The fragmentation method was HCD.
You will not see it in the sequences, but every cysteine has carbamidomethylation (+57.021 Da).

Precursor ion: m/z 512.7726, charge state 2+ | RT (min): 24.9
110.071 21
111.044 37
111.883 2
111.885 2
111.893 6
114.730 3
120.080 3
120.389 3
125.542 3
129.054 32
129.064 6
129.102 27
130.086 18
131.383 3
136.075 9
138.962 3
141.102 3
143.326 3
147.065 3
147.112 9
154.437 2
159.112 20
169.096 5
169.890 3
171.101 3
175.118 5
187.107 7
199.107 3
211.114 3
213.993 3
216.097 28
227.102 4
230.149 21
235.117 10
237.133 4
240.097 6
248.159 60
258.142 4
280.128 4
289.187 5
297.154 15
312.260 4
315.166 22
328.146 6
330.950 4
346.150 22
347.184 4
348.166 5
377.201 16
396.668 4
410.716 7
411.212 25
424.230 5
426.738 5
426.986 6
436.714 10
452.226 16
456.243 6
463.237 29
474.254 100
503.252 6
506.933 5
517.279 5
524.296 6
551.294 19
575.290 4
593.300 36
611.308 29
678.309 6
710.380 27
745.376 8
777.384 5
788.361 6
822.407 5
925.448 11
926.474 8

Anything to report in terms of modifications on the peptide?
Modifications to report: none.

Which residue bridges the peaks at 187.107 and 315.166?
It works out to 128.059, which fits glutamine (Q) (residue mass 128.059).

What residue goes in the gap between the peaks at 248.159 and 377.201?
The difference is 129.042, which corresponds to glutamate (E), residue mass 129.043.

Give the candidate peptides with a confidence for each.
VSQVHPETK
Estimated confidence: 0.99

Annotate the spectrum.
110.071 -> imm(H), 129.102 -> y1-H2O, 130.086 -> y1-NH3, 147.112 -> y1, 159.112 -> a2, 169.096 -> b2-H2O, 187.107 -> b2, 199.107 -> internal PE-CO, 216.097 -> internal SQ, 227.102 -> internal PE, 230.149 -> y2-H2O, 235.117 -> internal HP, 237.133 -> internal VH, 248.159 -> y2, 297.154 -> b3-H2O, 315.166 -> b3, 347.184 -> y6-NH3^2, 377.201 -> y3, 410.716 -> y7-H2O^2, 411.212 -> y7-NH3^2, 452.226 -> internal SQVH, 456.243 -> y4-H2O, 463.237 -> y8^2, 474.254 -> y4, 551.294 -> b5, 593.300 -> y5-H2O, 611.308 -> y5, 710.380 -> y6, 777.384 -> b7

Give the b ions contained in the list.
b2, b3, b5 and b7.

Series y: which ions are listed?
y1, y2, y3, y4, y5, y6 and y8.

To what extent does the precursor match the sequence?
We calculate m/z 512.7747, so the error is -4.2 ppm.

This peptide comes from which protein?
Prolactin (PRL, P01236), residues 162 to 170.